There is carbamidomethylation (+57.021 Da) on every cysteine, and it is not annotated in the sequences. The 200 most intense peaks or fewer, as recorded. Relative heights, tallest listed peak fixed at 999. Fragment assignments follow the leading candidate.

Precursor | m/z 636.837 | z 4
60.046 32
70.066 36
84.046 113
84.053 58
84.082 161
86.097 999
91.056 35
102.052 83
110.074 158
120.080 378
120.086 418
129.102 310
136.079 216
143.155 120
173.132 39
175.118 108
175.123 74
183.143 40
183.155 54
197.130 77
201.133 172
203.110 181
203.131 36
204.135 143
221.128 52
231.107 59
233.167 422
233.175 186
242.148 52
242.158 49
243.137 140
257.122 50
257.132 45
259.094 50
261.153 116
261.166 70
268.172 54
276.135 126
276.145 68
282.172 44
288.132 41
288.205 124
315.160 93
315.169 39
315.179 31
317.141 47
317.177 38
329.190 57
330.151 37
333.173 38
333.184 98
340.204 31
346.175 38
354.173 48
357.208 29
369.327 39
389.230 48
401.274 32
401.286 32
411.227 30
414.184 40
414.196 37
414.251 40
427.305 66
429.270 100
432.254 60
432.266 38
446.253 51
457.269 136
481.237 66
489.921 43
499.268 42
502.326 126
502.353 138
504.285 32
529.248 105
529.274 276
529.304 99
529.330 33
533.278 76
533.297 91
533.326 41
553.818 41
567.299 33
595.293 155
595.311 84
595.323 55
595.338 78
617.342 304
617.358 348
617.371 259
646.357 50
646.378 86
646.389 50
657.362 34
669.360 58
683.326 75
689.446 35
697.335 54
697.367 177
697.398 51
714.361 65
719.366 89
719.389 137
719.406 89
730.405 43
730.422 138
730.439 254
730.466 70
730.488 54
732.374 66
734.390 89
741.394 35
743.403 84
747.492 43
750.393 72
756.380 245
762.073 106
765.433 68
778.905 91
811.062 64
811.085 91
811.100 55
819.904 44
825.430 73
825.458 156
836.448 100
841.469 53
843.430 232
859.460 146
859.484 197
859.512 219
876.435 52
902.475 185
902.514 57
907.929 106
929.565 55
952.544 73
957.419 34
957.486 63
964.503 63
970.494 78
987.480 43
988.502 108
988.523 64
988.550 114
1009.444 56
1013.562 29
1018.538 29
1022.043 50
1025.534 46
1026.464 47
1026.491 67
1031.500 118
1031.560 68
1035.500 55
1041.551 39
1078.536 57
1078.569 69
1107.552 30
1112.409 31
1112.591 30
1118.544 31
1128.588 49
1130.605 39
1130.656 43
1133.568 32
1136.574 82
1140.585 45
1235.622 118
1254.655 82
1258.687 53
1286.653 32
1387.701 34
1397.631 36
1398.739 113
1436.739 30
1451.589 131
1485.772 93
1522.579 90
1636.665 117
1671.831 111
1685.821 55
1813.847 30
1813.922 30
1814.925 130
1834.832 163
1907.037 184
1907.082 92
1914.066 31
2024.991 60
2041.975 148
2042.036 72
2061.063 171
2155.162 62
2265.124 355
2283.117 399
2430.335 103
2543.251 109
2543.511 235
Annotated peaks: P immonium = 70.066, E-H2O immonium = 84.046, K-NH3 immonium = 84.082, L/I immonium = 86.097, y1 = 175.118, y2 = 288.205, y6-NH3^2 = 357.208, y3 = 401.286, PIAE internal = 411.227, b4 = 414.251, y4 = 502.326, b5 = 529.274, b11^2 = 553.818, y5 = 617.358, b7 = 697.367, y6 = 730.439, b14-H2O^2 = 734.390, b14^2 = 743.403, b15^2 = 778.905, b8 = 825.458, y7-H2O = 841.469, b16^2 = 843.430, y7 = 859.484, b18^2 = 964.503, y8 = 988.550, y9-H2O = 1041.551, y10-H2O = 1128.588, b13 = 1398.739, b14 = 1485.772, b16 = 1685.821, b17 = 1814.925, b19-H2O = 2024.991
Interpretation: SGRLDPAKPIAEYSAEELDTLLR - 99%
Formula: C111H182N30O38
Bonds covered: 15 of 22
Source protein: UvrABC system protein A (Q8GMI3)
Residues: 212-234
Observed mass: 2543.319 Da
Order taken from the database: S1-L4, P6-A7, P9-A11, E12-Y13

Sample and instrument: Sample source (organism): Streptomyces globisporus. The sample: material: mycelium; setting: rhizosphere isolate of wild medicinal plants; medium: ISP-4 broth; time: 3 days growth; extract: intracellular proteins, tryptic digest. Proteins were cut into peptides with trypsin. Note that the instrument was TripleTOF 5600.